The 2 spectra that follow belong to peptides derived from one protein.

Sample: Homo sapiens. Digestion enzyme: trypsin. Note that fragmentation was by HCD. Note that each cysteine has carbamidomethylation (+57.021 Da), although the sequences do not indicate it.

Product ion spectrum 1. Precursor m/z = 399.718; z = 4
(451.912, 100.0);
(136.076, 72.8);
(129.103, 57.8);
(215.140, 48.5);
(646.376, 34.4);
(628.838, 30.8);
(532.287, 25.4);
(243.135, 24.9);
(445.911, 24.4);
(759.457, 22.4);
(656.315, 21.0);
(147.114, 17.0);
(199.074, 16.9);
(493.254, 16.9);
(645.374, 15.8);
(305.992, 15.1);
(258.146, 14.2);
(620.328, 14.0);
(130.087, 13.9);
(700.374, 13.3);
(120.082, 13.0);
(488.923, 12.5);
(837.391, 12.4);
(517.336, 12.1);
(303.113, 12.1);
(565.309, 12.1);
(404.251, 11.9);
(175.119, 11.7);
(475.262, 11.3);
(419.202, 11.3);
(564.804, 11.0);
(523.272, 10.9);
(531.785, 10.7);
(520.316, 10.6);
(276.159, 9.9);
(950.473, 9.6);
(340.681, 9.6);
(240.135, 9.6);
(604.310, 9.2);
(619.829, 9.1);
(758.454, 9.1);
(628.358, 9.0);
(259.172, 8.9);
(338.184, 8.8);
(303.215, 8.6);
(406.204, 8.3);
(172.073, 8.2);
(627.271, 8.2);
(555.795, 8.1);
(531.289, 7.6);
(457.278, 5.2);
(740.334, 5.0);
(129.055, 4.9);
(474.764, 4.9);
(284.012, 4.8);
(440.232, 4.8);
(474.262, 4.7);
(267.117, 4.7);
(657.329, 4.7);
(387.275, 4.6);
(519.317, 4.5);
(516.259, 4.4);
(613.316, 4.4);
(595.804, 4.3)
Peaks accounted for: y1 (147.11) | y2 (276.16) | y3 (404.25) | y4 (517.34) | y4^2 (259.17) | y5 (646.38) | y8^2 (564.80) | y9^2 (628.84) | y10^3 (451.91) | b2 (243.14) | b7 (950.47) | y1-H2O (129.10) | y1-NH3 (130.09) | y2-H2O (258.15) | y9-H2O^2 (619.83) | y9-NH3^2 (620.33) | a2 (215.14) | int. PQRYYE (837.39) | imm. Y (136.08) | y8^2 iso1 (565.31)
Leading candidate: IEPQRYYELKEK
Est. probability: 99%

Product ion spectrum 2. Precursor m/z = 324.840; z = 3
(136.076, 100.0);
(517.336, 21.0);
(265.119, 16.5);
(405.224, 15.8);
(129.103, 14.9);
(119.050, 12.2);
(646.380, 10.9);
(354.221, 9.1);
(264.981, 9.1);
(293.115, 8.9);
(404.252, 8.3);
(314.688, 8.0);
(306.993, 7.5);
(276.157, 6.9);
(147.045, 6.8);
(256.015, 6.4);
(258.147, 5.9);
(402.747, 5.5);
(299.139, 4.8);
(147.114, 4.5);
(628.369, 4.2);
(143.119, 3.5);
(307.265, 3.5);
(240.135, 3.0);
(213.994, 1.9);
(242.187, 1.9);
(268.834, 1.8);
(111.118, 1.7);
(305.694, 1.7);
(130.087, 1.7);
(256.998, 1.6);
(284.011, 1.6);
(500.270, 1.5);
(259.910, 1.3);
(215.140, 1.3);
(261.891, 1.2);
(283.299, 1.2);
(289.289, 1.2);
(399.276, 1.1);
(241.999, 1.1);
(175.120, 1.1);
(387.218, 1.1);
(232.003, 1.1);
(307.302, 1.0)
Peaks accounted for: y1 (147.11) | y2 (276.16) | y3 (404.25) | y4 (517.34) | y5 (646.38) | y6^2 (405.22) | y1-H2O (129.10) | y1-NH3 (130.09) | y2-H2O (258.15) | y5-H2O (628.37) | y5-H2O^2 (314.69) | a2 (299.14) | int. LK (242.19) | int. YE-CO (265.12) | int. YE (293.12) | int. ELKE (500.27) | imm. Y (136.08)
Leading candidate: YYELKEK
Est. probability: 99%

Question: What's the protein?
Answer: Smad nuclear-interacting protein 1 (SNIP1, Q8TAD8).

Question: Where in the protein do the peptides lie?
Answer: IEPQRYYELKEK (344-355), YYELKEK (349-355).

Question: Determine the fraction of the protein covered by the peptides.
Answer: 3% coverage, from 12 of 396 residues.